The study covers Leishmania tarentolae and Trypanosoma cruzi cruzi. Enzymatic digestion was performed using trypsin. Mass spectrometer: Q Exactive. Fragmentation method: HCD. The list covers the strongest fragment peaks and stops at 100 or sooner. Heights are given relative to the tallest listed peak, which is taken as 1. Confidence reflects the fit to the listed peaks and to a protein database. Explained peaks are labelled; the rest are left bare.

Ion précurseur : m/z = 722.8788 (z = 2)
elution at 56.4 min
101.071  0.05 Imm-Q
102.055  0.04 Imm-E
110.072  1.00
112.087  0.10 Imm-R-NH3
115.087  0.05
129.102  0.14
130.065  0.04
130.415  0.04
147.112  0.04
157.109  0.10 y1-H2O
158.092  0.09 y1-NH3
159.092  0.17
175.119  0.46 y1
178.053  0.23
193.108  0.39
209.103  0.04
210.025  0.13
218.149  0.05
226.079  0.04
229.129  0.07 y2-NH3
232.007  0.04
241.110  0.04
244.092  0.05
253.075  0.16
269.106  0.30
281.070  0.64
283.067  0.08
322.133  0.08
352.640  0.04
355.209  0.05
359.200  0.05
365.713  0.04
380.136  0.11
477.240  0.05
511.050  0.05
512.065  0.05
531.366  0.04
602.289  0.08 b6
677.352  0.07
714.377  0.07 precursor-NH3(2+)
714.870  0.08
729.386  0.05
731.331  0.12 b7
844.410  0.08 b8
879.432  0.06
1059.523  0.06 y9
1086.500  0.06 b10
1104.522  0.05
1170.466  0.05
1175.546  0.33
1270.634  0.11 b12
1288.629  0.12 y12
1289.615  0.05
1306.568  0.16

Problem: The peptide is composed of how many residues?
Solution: Its length is 13 residues.

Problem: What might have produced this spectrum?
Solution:
* RGATSEEINQLAR	0.99

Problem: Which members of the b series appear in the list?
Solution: b6, b7, b8, b10 and b12.

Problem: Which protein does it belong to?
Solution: Trichohyalin (LtaPh_2210000, A0A640KG94, Leishmania tarentolae), residues 315 to 327.